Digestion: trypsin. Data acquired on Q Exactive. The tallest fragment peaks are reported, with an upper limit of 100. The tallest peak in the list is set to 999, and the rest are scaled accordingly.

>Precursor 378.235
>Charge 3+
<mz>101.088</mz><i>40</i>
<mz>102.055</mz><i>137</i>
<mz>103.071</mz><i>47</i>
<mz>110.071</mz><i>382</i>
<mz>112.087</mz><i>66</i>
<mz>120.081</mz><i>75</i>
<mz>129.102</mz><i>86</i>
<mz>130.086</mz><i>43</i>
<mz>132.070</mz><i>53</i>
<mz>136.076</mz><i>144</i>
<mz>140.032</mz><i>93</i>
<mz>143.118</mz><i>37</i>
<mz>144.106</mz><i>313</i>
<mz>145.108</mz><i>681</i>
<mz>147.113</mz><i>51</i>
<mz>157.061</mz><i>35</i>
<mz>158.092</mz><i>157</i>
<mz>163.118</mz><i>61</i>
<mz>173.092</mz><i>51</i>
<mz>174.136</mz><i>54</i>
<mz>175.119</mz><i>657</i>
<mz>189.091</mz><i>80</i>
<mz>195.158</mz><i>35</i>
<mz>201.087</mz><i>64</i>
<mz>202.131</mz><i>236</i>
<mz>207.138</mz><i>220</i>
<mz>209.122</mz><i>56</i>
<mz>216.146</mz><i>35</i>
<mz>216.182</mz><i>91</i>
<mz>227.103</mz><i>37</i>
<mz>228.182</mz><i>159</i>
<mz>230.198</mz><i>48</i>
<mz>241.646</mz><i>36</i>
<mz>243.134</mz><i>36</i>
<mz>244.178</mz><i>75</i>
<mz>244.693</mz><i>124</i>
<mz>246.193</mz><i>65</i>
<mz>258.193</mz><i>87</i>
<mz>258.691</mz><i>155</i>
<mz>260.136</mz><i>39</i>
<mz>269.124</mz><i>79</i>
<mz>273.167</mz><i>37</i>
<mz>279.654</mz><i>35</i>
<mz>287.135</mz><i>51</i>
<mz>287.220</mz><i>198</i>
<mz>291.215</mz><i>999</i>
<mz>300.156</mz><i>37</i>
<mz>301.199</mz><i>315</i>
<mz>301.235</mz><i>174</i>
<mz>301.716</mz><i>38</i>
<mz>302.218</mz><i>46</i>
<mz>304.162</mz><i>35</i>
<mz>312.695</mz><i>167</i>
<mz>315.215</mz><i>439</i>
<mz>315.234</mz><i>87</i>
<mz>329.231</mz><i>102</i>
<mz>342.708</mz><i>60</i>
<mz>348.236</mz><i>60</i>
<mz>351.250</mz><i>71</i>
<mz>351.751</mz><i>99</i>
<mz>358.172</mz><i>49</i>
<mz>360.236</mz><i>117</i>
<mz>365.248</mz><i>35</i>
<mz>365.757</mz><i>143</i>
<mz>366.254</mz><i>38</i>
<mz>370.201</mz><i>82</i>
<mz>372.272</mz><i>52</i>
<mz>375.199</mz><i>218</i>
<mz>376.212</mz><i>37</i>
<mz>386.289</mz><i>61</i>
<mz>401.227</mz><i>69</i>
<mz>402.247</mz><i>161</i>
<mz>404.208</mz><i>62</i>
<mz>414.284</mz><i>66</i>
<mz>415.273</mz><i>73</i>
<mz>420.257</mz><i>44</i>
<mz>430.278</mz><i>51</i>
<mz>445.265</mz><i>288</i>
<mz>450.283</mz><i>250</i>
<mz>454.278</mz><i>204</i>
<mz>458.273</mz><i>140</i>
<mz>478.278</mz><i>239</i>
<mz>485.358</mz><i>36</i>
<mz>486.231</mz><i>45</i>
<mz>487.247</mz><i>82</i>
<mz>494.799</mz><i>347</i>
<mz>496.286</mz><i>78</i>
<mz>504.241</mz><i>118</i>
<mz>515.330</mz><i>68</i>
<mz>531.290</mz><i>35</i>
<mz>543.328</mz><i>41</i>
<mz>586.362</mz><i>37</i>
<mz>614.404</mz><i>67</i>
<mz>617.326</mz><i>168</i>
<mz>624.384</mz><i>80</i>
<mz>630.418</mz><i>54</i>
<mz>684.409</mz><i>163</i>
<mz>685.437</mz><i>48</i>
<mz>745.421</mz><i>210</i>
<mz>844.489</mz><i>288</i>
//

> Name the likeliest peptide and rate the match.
{"[iTRAQ4plex]-VK[iTRAQ4plex]LEAER": 0.99}

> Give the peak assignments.
175.119 -> y1, 304.162 -> y2, 375.199 -> y3, 504.241 -> y4, 617.326 -> y5, 445.265 -> y6²⁺, 244.178 -> b1, 258.691 -> b2²⁺, 315.234 -> b3²⁺, 415.273 -> b5²⁺, 158.092 -> y1-NH3, 287.135 -> y2-NH3, 358.172 -> y3-NH3, 486.231 -> y4-H2O, 216.182 -> a1, 102.055 -> imm(E), 112.087 -> imm(R-NH3), 145.108 -> whole tag

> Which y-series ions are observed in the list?
y1, y2, y3, y4, y5 and y6.